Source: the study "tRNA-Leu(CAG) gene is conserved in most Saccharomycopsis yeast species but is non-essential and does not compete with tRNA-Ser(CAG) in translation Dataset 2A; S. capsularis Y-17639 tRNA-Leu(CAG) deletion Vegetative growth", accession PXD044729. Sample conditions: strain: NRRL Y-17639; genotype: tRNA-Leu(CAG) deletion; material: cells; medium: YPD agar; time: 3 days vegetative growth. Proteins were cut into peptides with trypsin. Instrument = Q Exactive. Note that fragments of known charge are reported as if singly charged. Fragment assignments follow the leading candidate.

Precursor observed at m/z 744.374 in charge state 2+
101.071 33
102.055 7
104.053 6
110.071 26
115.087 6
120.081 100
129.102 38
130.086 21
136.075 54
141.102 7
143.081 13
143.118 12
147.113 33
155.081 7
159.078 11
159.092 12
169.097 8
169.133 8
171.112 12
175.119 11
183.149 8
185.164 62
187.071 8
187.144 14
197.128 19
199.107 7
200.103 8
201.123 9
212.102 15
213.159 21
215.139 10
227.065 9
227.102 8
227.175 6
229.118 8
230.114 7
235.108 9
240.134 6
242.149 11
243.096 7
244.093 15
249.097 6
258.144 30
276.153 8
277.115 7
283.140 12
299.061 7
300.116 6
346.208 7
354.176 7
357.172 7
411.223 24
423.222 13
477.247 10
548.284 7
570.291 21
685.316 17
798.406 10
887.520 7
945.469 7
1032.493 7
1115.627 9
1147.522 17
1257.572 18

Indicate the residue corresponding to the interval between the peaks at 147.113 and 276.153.
Observed 129.040, residue mass 129.043, matched to glutamate (E).

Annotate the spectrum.
147.113  y1 +K
276.153  y2 +E
423.222  y3 +F
570.291  y4 +F
685.316  y5 +D
798.406  y6 +L
945.469  y7 +F
1032.493  y8 +S
1147.522  y9 +D
213.159  b2 +VL
129.102  y1-H2O
130.086  y1-NH3
258.144  y2-H2O
1257.572  y10-H2O
185.164  a2
201.123  int LD-CO
229.118  int LD
235.108  int SF
242.149  int LQ
244.093  int QD
277.115  int FE
101.071  imm(Q)
102.055  imm(E)
120.081  imm(F)

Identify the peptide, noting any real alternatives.
VLQDSFLDFFEK, confident, 99%

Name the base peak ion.
m/z 120.081, ion imm(F), the immonium ion of phenylalanine.

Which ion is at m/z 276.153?
Ion: y2. m/z: 276.153. Corresponds to the last 2 residues (EK), charge 1+.

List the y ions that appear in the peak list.
y1, y2, y3, y4, y5, y6, y7, y8 and y9.